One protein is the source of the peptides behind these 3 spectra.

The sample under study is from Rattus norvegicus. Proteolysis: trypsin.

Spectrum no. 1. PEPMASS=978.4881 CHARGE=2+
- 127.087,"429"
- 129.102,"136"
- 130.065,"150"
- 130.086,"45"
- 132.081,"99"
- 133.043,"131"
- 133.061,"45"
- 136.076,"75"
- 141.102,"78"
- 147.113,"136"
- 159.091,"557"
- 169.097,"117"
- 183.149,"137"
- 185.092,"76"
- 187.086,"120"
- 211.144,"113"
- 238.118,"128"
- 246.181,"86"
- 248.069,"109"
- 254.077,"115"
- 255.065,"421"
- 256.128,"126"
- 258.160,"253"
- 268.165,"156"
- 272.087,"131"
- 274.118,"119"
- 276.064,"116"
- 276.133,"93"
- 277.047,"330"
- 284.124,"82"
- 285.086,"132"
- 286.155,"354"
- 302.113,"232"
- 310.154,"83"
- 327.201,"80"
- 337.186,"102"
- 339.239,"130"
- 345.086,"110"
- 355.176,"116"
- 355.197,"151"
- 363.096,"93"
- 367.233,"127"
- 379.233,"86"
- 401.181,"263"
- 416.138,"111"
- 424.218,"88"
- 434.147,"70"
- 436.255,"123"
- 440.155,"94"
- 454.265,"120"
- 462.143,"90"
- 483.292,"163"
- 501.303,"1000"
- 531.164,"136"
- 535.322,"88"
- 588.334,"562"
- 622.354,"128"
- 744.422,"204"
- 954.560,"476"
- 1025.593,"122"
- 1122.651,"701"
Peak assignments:
m/z 129.102: y1-H2O
m/z 130.086: y1-NH3
m/z 133.043: imm(C(cam))
m/z 141.102: PA-CO internal
m/z 147.113: y1
m/z 159.091: imm(W)
m/z 169.097: PA internal
m/z 183.149: PL-CO internal
m/z 185.092: SP internal
m/z 211.144: PL internal
m/z 238.118: PGT-H2O internal
m/z 246.181: y2
m/z 248.069: C[+57.0215]S internal
m/z 256.128: PGT internal
m/z 258.160: a2
m/z 268.165: PLG internal
m/z 274.118: SW internal
m/z 276.064: DC[+57.0215] internal
m/z 286.155: b2
m/z 302.113: WD internal
m/z 345.086: DC[+57.0215]S-H2O internal
m/z 355.176: WPA internal
m/z 355.197: PGTV internal
m/z 363.096: DC[+57.0215]S internal
m/z 367.233: PLGV internal
m/z 379.233: PAPL internal
m/z 401.181: b3
m/z 416.138: C[+57.0215]SW-H2O internal
m/z 434.147: C[+57.0215]SW internal
m/z 436.255: PAPLG internal
m/z 454.265: PLGVS internal
m/z 462.143: WDC[+57.0215] internal
m/z 483.292: y5-H2O
m/z 501.303: y5
m/z 535.322: PAPLGV internal
m/z 588.334: y6
m/z 744.422: y8
m/z 954.560: y10
m/z 1025.593: y11
m/z 1122.651: y12
Assignment: VWDC[+57.0215]SWPAPLGVSPGTVK (confident, 99%)

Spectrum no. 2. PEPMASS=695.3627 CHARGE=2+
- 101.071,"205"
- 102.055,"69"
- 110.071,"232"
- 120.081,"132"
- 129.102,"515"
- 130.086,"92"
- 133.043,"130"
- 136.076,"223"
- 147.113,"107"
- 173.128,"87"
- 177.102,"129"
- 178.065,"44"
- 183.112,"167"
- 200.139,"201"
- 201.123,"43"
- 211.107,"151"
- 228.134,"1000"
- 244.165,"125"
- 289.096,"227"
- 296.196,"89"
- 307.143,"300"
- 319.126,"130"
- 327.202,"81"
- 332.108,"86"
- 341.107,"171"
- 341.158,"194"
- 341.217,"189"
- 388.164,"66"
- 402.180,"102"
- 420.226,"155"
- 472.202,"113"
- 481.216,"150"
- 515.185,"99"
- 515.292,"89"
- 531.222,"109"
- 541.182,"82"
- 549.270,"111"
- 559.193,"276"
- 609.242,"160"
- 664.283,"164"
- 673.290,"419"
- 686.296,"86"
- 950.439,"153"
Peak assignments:
m/z 101.071: imm(Q)
m/z 102.055: imm(E)
m/z 129.102: y1-H2O
m/z 130.086: y1-NH3
m/z 133.043: imm(C(cam))
m/z 147.113: y1
m/z 200.139: a2
m/z 211.107: b2-NH3
m/z 228.134: b2
m/z 307.143: y2
m/z 327.202: NLV internal
m/z 341.217: b3
m/z 388.164: VC[+57.0215]Q internal
m/z 402.180: C[+57.0215]QI internal
m/z 420.226: y3
m/z 531.222: C[+57.0215]QIE internal
m/z 549.270: y4
m/z 950.439: y7
Assignment: INLVC[+57.0215]QIEIC[+57.0215]K (confident, 99%)

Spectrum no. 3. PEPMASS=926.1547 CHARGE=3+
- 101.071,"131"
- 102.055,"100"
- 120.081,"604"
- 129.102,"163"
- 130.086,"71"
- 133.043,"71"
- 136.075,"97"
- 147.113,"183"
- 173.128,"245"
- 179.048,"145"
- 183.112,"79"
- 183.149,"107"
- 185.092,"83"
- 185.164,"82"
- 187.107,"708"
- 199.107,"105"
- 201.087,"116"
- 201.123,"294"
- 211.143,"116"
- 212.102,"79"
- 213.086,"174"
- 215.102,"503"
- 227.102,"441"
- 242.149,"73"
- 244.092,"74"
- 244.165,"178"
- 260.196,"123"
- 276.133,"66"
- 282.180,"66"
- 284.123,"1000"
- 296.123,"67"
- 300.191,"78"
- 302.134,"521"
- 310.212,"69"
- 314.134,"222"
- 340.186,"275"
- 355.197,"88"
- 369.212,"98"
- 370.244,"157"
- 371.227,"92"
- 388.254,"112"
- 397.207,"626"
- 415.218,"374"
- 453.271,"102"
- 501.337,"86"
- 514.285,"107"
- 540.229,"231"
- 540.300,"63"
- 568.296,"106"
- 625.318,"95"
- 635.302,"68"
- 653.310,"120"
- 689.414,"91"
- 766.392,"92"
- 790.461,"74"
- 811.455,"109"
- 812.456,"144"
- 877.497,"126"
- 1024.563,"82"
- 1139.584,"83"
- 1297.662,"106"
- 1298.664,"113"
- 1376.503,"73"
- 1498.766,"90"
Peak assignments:
m/z 101.071: imm(Q)
m/z 102.055: imm(E)
m/z 120.081: imm(F)
m/z 129.102: y1-H2O
m/z 130.086: y1-NH3
m/z 147.113: y1
m/z 173.128: SL-CO internal
m/z 183.112: SL-H2O internal
m/z 185.092: PD-CO internal
m/z 187.107: a2
m/z 199.107: TP internal
m/z 201.123: SL internal
m/z 213.086: PD internal
m/z 215.102: b2
m/z 227.102: PE internal
m/z 242.149: LQ internal
m/z 260.196: y2
m/z 282.180: VSL-H2O internal
m/z 284.123: b3-H2O
m/z 296.123: PDT-H2O internal
m/z 300.191: VSL internal
m/z 302.134: b3
m/z 310.212: LVP internal
m/z 314.134: PDT internal
m/z 340.186: PEI internal
m/z 370.244: y3-H2O
m/z 371.227: y3-NH3
m/z 388.254: y3
m/z 397.207: b4-H2O
m/z 415.218: b4
m/z 453.271: PEIL internal
m/z 501.337: y4
m/z 514.285: b5
m/z 540.229: PDTPE internal
m/z 540.300: PEILS internal
m/z 653.310: PDTPEI internal
m/z 689.414: y6
m/z 790.461: y7
m/z 877.497: y8
m/z 1024.563: y9
m/z 1139.584: y10
m/z 1297.662: y12
m/z 1298.664: y12 iso1
Assignment: DVSLVPDTPEILSLSADFSTSTLQLK (confident, 99%)

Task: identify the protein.
Leukemia inhibitory factor receptor (Lifr, O70535).

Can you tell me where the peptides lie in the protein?
VWDCSWPAPLGVSPGTVK (61-78), DVSLVPDTPEILSLSADFSTSTLQLK (127-152), INLVCQIEICK (458-468).

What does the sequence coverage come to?
55 of 1093 residues (5%).